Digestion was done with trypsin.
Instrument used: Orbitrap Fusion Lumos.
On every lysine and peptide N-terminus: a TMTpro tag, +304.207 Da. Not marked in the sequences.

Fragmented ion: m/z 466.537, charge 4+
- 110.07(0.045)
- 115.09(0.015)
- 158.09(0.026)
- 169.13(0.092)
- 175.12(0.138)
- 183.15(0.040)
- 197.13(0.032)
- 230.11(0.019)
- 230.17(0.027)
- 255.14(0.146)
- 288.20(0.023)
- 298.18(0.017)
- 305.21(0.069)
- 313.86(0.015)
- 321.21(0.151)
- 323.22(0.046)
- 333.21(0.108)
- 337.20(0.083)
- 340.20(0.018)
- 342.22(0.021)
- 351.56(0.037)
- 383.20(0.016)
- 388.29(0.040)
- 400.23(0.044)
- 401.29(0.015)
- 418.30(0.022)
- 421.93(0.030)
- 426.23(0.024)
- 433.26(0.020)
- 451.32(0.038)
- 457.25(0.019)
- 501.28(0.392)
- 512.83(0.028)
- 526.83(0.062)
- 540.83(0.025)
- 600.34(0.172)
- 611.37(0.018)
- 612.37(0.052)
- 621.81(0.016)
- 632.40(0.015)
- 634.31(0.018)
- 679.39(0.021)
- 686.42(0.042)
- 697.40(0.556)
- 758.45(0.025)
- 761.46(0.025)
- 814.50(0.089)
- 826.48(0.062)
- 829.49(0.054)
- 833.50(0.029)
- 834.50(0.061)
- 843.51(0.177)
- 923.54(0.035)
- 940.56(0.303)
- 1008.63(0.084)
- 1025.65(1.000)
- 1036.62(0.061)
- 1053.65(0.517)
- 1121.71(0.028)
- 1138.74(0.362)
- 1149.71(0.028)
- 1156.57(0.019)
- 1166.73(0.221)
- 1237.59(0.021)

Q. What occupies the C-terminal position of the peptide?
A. Arginine [R].

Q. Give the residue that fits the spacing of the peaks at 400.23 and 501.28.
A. Peak-to-peak difference 101.05; matches threonine (T), residue mass 101.05.

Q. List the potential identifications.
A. RRPEPIIPVTQPR (99%)

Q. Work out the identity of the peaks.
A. y1-17 158.09; int. PV-28 169.13; y1 175.12; int. PV 197.13; int. TQ 230.11; y2-17 255.14; int. PVT 298.18; whole tag 305.21; y6-18^2+ 340.20; y3-17 383.20; y3 400.23; b8^3+ 421.93; int. PVTQ 426.23; y4 501.28; y5 600.34; b8^2+ 632.40; y6-18 679.39; y6 697.40; b4-17 826.48; b4 843.51; b5-17 923.54; b5 940.56; a6 1025.65; b6-17 1036.62; b6 1053.65; a7 1138.74; b7-17 1149.71; b7 1166.73

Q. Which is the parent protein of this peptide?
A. Symplekin (Sympk, Q80X82), residues 521 to 533.

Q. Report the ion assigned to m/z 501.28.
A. mz=501.28; ion=y4; description=the last 4 residues (TQPR), charge 1+